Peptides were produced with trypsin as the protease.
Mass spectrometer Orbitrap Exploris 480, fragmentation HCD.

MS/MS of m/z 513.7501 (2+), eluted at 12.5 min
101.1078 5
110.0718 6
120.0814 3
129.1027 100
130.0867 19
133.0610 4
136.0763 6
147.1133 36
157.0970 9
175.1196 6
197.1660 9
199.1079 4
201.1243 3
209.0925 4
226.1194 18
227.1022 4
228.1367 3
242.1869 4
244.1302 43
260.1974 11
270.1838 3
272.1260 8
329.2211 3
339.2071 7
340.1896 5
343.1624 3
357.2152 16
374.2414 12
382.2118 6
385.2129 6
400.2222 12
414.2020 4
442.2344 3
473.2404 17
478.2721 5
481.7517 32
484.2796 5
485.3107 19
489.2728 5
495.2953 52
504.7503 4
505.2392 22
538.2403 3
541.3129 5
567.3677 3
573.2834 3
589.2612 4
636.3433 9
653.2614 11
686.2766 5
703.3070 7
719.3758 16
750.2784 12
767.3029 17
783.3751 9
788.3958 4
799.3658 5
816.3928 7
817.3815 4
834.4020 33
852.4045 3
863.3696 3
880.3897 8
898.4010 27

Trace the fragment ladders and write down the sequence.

The precursor is at m/z 513.7501, its charge is 2+, and its neutral mass is 1025.486 Da.

The y series is read from the C-terminus and starts from water plus a proton (19.018):
y1 147.1133: +128.0955 = K
y2 260.1974: +113.0841 = L/I
y3 374.2414: +114.0440 = N
y4 489.2728: +115.0314 = D
y5 636.3433: +147.0705 = F
y6 783.3751: +147.0318 = M(+15.99)
y7 898.4010: +115.0259 = D
Last y -> MH+ (whole peptide): 128.09 = K

b series (read from the N-terminus; start 1.007, a proton):
b2 244.1302: +243.1229 = a mass that would fit D + K, or R + S
b4 538.2403: +294.1101 = a mass that would fit F + M(+15.99), or M + Y
b5 653.2614: +115.0211 = D
b6 767.3029: +114.0415 = N
b7 880.3897: +113.0868 = L/I
Mass difference, last b ion to MH+ minus H2O: 128.09 = K

Peptide match KDM(+15.99)FDNLK; calc. mass 1025.485 Da. The steps do not tell L from I, so the letters chosen there are not shown by the ladders.

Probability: 90%
Labelled peaks:
ion	m/z
y1	147.1133
y2	260.1974
y3	374.2414
y4	489.2728
y5	636.3433
y6	783.3751
y7	898.4010
b2	244.1302
b4	538.2403
b5	653.2614
b6	767.3029
b7	880.3897
y1-H2O	129.1027
y1-NH3	130.0867
y2-H2O	242.1869
y3-NH3	357.2152
y6-CH4SO	719.3758
y7-CH4SO	834.4020
b2-H2O	226.1194
b2-NH3	227.1022
b5-CH4SO	589.2612
b6-CH4SO	703.3070
b6-NH3	750.2784
b7-CH4SO	816.3928
b7-NH3	863.3696
a1	101.1078
p-CH4SO++	481.7517
p-H2O++	504.7503
p-NH3++	505.2392
int. DNL	343.1624
imm F	120.0814